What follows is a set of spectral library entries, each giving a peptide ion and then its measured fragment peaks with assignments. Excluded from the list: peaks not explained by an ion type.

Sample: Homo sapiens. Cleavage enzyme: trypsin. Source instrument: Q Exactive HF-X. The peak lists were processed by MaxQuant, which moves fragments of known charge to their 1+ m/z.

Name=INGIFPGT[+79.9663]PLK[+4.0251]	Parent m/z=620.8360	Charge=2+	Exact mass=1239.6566
m/e,RelativeIntensity,ion
200.140,0.07,a2
211.108,0.14,b2-NH3
211.144,0.04,int PL
228.135,0.34,b2
257.162,0.06,a3
267.145,0.18,b3-H2O
268.129,0.05,b3-NH3
285.156,1.00,b3
318.182,0.04,int GIF
348.684,0.04,y6++
361.275,0.41,y3
380.228,0.06,b4-H2O
432.227,0.06,int NGIF
444.313,0.42,y4-H3PO4
483.162,0.05,int FPGT[+79.9663]
501.338,0.13,y5-H3PO4
546.234,0.05,int PGT[+79.9663]PL
598.390,0.47,y6-H3PO4
599.304,0.06,y5
678.357,0.06,y6-H2O
696.365,0.76,y6
745.456,0.63,y7-H3PO4
825.425,0.07,y7-H2O
843.431,0.72,y7
858.538,0.04,y8-H3PO4
915.557,0.37,y9-H3PO4
956.510,0.05,y8
1013.541,0.31,y9
1029.597,0.11,y10-H3PO4
1110.536,0.03,y10-NH3
1127.575,0.14,y10
$$$$
Conf.: very high, 99%

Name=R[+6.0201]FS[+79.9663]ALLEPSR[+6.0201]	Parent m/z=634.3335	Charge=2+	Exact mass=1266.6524
m/e,RelativeIntensity,ion
310.199,0.14,b2
348.198,0.17,y3-NH3
365.224,0.67,y3
379.219,0.20,b3-H3PO4
450.257,0.08,b4-H3PO4
494.264,0.09,y4
607.353,0.08,y5
661.321,0.09,b5
676.426,0.08,b6-H3PO4
791.474,0.31,y7
805.470,0.66,b7-H3PO4
860.496,0.14,y8-H3PO4
903.453,0.08,b7
1007.555,0.17,y9-H3PO4
1267.664,1.00,parent
$$$$
Conf.: very high, 99%

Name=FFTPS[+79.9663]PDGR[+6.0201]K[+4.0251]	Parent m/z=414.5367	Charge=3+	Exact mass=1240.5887
m/e,RelativeIntensity,ion
213.087,0.03,int PD
220.151,0.03,int GR[+6.0201]
221.129,0.19,int FT-CO
249.124,0.11,int FT
265.059,0.09,int PS[+79.9663]
267.150,1.00,a2
282.679,0.07,y5-H2O++
295.144,0.26,b2
370.280,0.36,y3
396.190,0.08,b3
467.291,0.07,y4-H2O
485.307,0.21,y4
498.779,0.04,y9-H3PO4++
564.353,0.11,y5-H2O
582.362,0.75,y5
651.382,0.95,y6-H3PO4
748.435,0.85,y7-H3PO4
846.414,0.13,y7
849.483,0.64,y8-H3PO4
947.462,0.11,y8
$$$$
Conf.: very high, 99%